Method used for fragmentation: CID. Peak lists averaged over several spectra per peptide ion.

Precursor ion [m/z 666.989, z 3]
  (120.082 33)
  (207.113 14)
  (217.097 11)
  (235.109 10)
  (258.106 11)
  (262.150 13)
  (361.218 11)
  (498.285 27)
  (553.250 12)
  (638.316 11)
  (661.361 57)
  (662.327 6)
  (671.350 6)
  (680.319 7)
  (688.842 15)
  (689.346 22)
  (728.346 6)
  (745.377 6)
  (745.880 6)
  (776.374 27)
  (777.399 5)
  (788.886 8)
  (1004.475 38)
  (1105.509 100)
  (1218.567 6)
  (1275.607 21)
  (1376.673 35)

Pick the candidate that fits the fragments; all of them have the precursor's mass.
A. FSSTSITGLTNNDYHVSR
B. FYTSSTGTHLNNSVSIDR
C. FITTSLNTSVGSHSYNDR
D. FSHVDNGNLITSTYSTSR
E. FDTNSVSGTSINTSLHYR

A - FSSTSITGLTNNDYHVSR. The number of matched b and y ions is 16 for A, 1 for B, 1 for C, 2 for D and 0 for E.

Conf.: 99%
Assignments: 262.150 = y2, 361.218 = y3, 498.285 = y4, 661.361 = y5, 776.374 = y6, 1004.475 = y8, 1105.509 = y9, 553.250 = y9 2+, 1218.567 = y10, 1275.607 = y11, 638.316 = y11 2+, 1376.673 = y12, 688.842 = y12 2+, 745.377 = y13 2+, 788.886 = y14 2+, 235.109 = b2, 680.319 = y12-NH3 2+, 217.097 = b2-H2O, 207.113 = a2, 120.082 = imm. F, 689.346 = y12 2+ 13C, 745.880 = y13 2+ 13C